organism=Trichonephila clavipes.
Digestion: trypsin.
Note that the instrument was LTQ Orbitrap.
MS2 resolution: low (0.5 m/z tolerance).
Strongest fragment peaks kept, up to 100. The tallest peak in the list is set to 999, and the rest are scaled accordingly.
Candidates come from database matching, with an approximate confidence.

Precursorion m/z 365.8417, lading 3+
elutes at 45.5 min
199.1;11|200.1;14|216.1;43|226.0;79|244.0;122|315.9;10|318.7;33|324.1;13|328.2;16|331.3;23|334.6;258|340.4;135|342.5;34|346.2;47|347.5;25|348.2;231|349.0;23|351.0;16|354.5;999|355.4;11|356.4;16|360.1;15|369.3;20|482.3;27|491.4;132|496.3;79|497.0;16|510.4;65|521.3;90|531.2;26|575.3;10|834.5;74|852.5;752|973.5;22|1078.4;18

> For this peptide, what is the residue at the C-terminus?
The residue is arginine (R).

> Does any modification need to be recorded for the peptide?
None to report.

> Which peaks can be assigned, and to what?
a2 216.1
b2-H2O 226.0
b2 244.0
y5^2 318.7
y8-H2O^2 482.3
y8^2 491.4
y4 521.3
y7 852.5

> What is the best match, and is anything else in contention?
NEDTDFAKR
Chance of being right: 98%
Lower-ranked matches: none found

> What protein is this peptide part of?
Uncharacterized protein (TNCV_844411, A0A8X7BLG6), residues 1011 to 1019.

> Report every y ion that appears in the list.
y4, y5, y7 and y8.

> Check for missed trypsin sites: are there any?
1, namely after K8.